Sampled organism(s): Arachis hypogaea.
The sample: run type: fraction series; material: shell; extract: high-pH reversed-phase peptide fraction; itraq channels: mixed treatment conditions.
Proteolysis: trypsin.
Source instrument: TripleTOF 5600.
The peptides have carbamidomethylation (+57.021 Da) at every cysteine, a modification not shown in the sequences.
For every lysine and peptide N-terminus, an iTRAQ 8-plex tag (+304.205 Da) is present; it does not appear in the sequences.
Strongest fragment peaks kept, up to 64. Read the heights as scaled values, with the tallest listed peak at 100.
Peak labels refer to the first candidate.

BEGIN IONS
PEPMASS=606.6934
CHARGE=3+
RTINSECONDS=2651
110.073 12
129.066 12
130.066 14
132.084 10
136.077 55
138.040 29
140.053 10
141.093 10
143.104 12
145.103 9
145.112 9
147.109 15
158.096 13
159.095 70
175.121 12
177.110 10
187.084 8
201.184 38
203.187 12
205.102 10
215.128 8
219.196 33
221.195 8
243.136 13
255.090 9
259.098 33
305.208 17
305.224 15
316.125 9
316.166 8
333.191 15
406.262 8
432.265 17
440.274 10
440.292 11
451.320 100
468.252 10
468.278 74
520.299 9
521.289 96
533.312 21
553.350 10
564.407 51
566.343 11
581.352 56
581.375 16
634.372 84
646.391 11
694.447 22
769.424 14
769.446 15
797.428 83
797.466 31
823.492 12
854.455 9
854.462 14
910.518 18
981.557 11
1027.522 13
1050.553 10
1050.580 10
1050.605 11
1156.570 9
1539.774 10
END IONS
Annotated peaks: [(451.320, "y1"), (521.289, "b2"), (634.372, "b3"), (797.428, "b4"), (136.077, "imm. Y"), (564.407, "y2"), (910.518, "b5"), (769.446, "a4"), (981.557, "b6"), (1050.580, "b7-H2O"), (406.262, "b1")]
Top candidate: TDLYIASWLK, firm
Molecular formula: C72[13C]14H136N18[15N]2O22; Mass error: +1.9 ppm; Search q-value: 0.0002; Order taken from the database: S7-W8